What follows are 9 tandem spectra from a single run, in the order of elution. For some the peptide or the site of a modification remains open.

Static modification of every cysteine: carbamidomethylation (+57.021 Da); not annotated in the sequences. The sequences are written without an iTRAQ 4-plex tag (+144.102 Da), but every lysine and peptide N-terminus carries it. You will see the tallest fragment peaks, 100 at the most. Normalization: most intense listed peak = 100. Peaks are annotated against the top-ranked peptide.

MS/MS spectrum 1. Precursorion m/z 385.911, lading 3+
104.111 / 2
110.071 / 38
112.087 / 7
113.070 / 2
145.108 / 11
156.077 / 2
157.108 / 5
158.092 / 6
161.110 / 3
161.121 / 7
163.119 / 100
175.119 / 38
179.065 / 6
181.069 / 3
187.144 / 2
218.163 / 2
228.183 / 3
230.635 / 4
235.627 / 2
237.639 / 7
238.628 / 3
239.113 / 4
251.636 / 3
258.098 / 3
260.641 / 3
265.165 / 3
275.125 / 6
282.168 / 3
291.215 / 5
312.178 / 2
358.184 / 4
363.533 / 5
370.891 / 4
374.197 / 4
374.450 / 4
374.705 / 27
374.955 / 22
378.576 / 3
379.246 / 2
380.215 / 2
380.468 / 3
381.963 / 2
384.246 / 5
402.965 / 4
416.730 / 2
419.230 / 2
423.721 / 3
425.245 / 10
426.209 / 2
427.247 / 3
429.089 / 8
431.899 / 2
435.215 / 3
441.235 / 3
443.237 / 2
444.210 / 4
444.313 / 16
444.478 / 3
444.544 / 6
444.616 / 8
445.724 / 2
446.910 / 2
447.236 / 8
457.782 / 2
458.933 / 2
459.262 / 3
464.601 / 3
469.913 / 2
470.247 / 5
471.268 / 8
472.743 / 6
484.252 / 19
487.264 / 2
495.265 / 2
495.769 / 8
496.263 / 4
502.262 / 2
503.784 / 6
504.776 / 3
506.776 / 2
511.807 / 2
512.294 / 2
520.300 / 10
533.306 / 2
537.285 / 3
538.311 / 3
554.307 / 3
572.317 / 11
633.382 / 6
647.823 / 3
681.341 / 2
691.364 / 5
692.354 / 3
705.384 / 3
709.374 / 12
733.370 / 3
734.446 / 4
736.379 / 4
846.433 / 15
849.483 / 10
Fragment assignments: none made
Leading candidate: unassigned

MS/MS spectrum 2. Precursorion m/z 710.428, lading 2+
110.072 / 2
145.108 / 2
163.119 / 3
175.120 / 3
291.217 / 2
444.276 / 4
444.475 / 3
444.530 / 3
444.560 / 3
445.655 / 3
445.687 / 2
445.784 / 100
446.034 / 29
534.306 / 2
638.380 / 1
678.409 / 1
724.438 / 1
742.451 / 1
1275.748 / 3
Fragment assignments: none made
Leading candidate: no reliable match

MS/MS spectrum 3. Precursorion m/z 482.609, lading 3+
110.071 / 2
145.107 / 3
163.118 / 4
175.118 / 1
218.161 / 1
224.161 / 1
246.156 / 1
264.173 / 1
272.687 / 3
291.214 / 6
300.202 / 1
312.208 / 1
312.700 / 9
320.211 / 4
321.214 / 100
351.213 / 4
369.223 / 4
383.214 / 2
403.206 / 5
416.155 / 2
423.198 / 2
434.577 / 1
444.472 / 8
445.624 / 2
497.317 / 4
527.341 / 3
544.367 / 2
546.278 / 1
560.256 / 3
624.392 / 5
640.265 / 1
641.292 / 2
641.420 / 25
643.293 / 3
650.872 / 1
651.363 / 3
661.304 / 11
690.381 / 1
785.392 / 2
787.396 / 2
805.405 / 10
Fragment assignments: 291.214: y1 +K | 224.161: y2^2+ +R | 544.367: y3 +P | 272.687: y3^2+ | 641.420: y4 +P | 321.214: y4^2+ | 527.341: y3-NH3 | 264.173: y3-NH3^2+ | 624.392: y4-NH3 | 312.700: y4-NH3^2+ | 351.213: internal PPR
Leading candidate: AELESMPPRK - 35%

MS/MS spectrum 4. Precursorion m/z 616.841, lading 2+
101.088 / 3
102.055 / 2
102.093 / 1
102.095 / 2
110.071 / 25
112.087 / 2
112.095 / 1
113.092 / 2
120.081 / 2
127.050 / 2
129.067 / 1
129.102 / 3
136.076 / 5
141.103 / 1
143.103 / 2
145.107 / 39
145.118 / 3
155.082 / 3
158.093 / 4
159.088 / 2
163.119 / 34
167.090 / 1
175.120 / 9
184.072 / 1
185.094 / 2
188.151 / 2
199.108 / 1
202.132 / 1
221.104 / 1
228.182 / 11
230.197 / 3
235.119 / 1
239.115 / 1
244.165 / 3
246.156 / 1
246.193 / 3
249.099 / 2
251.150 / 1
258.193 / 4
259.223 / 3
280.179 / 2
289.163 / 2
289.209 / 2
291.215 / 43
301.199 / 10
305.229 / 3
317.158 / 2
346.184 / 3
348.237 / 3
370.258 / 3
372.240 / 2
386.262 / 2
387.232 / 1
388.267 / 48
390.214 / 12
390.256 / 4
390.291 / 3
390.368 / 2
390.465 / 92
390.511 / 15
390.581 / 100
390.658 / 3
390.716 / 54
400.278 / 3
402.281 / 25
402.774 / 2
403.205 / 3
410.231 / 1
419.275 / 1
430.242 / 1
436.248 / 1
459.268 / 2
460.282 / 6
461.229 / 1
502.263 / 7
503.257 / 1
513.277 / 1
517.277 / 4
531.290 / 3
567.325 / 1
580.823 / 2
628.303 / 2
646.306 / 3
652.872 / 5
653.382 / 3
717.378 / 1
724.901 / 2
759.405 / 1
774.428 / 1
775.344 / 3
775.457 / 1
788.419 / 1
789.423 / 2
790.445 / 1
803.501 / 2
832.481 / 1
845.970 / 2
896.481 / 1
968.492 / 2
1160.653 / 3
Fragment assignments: none made
Leading candidate: unidentified

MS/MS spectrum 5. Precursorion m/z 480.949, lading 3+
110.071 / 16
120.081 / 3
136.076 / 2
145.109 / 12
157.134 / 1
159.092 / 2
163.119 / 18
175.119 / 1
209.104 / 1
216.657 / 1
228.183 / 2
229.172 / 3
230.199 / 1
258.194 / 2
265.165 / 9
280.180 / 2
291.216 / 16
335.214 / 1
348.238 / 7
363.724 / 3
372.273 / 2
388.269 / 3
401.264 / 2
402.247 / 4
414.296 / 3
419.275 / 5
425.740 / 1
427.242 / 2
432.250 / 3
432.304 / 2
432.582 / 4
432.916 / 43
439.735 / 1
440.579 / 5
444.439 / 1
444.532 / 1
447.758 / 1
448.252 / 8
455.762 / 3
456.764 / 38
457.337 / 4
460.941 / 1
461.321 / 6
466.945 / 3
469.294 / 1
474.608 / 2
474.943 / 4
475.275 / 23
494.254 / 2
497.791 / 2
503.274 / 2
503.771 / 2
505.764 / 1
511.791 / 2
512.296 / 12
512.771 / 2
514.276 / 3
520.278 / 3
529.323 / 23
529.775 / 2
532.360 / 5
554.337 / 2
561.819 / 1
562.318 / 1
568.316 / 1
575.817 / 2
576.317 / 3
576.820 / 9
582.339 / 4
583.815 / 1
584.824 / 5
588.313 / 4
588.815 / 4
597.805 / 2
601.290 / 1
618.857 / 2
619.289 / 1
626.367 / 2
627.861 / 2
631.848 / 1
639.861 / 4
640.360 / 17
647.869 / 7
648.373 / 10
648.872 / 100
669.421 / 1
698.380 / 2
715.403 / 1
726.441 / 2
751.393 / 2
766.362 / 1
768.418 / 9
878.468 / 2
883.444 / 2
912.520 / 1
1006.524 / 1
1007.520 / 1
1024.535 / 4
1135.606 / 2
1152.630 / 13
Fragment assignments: none made
Leading candidate: no confident match

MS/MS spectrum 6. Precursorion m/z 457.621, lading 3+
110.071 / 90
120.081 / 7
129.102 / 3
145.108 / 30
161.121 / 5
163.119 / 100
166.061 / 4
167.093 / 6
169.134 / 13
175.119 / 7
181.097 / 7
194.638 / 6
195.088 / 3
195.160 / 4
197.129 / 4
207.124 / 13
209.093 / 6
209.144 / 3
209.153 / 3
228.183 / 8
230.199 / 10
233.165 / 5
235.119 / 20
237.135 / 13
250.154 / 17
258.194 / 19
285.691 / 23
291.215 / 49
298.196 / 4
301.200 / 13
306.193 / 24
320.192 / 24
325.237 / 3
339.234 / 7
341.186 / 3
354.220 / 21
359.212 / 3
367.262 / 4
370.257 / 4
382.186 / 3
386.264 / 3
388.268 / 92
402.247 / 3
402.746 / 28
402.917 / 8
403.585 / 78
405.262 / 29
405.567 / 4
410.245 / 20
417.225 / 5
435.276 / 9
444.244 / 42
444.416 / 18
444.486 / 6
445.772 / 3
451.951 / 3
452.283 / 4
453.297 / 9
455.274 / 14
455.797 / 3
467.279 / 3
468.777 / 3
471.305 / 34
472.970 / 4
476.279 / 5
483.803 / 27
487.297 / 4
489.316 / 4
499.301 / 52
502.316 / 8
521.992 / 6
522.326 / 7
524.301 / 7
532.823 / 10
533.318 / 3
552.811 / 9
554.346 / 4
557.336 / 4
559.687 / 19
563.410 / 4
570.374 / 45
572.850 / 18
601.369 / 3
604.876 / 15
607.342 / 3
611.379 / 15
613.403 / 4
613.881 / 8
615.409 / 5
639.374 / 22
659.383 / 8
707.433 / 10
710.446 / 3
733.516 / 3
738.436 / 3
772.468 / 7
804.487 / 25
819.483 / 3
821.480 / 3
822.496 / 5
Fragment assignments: none made
Leading candidate: no confident match

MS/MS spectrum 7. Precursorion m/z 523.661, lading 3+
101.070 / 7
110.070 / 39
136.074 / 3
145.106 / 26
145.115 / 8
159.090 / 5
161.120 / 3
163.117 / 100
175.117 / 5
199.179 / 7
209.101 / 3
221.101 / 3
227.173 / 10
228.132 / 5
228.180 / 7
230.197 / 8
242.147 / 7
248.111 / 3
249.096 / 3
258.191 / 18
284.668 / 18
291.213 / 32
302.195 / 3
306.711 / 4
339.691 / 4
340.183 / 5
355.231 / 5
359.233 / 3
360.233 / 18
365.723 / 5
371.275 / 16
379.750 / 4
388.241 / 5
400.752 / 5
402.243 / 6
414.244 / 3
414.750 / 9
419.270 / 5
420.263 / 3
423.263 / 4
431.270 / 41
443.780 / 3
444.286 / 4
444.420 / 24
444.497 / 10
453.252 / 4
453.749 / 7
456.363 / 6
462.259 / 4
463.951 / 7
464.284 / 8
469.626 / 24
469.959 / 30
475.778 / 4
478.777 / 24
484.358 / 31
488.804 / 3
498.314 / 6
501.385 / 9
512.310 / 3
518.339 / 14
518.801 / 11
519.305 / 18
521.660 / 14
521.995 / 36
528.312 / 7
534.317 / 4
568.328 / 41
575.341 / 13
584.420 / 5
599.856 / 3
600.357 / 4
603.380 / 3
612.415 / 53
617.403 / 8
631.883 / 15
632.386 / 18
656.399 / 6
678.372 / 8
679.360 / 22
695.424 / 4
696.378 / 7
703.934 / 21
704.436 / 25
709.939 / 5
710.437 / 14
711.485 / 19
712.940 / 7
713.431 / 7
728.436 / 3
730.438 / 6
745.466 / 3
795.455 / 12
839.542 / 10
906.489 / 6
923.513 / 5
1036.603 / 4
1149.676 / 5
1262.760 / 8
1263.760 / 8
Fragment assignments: none made
Leading candidate: unassigned

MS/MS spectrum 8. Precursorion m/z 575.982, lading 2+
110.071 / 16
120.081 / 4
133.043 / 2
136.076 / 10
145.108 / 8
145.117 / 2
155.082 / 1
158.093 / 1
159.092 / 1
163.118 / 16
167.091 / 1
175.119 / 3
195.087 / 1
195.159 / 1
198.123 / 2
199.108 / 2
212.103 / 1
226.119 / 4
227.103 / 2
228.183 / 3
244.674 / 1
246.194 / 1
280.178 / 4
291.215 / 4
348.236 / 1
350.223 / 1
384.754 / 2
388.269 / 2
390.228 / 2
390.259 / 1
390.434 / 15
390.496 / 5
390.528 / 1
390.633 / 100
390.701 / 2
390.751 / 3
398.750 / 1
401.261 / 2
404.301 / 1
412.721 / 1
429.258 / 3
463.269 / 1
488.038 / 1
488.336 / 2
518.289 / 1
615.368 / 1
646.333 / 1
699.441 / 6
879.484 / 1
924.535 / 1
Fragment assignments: none made
Leading candidate: no peptide assigned

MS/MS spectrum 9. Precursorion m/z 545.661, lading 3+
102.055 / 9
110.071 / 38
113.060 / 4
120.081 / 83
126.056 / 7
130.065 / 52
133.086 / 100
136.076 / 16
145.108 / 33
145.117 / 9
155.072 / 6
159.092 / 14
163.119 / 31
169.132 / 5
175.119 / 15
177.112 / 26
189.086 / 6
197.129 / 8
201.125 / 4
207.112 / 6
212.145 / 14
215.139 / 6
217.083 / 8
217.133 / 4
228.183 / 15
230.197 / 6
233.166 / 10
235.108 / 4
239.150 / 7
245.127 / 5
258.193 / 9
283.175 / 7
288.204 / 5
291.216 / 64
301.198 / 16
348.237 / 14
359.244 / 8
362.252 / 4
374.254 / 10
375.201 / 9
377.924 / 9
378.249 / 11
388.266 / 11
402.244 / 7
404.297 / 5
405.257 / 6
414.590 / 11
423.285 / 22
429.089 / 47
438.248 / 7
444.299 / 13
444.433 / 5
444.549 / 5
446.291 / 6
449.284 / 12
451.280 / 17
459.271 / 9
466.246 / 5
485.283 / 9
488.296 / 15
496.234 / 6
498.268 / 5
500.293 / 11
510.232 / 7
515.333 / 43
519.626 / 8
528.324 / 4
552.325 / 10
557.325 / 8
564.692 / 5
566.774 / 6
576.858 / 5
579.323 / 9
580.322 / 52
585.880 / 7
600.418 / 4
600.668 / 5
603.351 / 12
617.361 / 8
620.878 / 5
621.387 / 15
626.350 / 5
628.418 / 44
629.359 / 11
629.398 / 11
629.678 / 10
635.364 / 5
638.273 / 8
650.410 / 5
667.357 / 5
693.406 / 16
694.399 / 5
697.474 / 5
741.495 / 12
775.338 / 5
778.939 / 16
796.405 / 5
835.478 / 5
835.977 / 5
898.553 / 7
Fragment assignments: none made
Leading candidate: no reliable match

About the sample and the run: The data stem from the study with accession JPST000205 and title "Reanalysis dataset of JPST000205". Sample origin: Homo sapiens. Sample details: strain: HCT116; material: cells; health: colorectal cancer; itraq mix: metastatic clone (116, 117) vs non-metastatic parent clone (114, 115). The digesting enzyme was trypsin. Tandem mass spectra were obtained on LTQ Orbitrap Velos.